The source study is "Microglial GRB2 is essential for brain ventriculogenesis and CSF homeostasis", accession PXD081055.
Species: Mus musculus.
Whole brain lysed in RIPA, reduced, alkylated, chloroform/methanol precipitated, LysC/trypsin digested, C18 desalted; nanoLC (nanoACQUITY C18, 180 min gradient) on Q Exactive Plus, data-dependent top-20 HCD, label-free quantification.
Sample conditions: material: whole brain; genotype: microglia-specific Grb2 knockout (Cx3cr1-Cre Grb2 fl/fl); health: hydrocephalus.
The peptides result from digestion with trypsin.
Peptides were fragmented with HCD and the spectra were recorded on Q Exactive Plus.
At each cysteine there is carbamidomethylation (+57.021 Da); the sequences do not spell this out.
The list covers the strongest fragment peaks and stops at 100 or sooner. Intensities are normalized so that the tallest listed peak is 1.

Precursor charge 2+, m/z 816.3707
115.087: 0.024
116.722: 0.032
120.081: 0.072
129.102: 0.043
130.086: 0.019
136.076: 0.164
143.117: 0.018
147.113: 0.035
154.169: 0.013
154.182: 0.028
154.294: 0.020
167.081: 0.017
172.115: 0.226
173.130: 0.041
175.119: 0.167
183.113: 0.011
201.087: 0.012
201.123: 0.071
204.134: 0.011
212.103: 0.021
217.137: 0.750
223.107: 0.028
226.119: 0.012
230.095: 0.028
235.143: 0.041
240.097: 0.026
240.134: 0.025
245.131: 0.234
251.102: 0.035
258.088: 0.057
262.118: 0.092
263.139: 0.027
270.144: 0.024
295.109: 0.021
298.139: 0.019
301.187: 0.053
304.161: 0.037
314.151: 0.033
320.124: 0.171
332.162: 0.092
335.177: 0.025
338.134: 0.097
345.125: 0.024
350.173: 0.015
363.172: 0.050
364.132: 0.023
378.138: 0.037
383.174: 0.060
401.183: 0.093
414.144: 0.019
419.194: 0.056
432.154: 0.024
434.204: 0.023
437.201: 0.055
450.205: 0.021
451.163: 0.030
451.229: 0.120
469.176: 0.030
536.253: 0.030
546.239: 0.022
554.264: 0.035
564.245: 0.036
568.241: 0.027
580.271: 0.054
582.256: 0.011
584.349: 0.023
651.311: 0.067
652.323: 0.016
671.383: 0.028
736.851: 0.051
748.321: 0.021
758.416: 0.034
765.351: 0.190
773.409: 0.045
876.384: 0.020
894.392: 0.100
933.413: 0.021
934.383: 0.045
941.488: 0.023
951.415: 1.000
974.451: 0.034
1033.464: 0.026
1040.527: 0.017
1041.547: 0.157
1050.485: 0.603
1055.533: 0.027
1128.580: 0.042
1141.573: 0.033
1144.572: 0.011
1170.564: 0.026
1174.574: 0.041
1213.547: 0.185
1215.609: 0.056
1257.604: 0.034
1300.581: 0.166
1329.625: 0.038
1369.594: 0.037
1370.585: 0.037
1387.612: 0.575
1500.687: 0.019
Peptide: MISSYVGENAEFER
ID confidence: confident, 99%
Other possibilities: none
Elemental formula: C70H106N18O25S; Calculated mass: 1630.7297 Da; Mass error: -1.8 ppm; Intensity explained: 74%; Protein: Succinyl-CoA:3-ketoacid coenzyme A transferase 1, mitochondrial (Oxct1, Q9D0K2); Precursor neutral mass: 1630.727 Da; Order not fixed by the main ion series: none
Fragment annotation: {"951.42": "y(8)", "217.14": "a(2)", "1050.49": "y(9)", "1387.61": "y(12)", "245.13": "b(2)", "765.35": "y(6)", "1213.55": "y(10)", "320.12": "SSY-H2O internal", "175.12": "y(1)", "1300.58": "y(11)", "136.08": "imm Y", "451.23": "y(3)", "894.39": "y(7)", "338.13": "SSY internal", "401.18": "b(4)-H2O", "332.16": "b(3)", "120.08": "imm F", "201.12": "IS internal", "651.31": "y(5)", "419.19": "b(4)", "437.20": "SSYV internal", "580.27": "y(4)", "934.38": "y(8)-NH3", "173.13": "IS-CO internal", "235.14": "YV-CO internal", "1370.59": "y(12)-NH3", "1369.59": "y(12)-H2O", "304.16": "y(2)", "564.25": "b(5)-H2O", "251.10": "SY internal", "554.26": "a(5)", "314.15": "b(3)-H2O", "223.11": "SY-CO internal", "263.14": "YV internal", "1033.46": "y(9)-NH3", "434.20": "y(3)-NH3", "748.32": "y(6)-NH3", "876.38": "y(7)-H2O", "1500.69": "y(13)", "350.17": "SYV internal", "201.09": "AE internal", "183.11": "IS-H2O internal", "582.26": "b(5)"}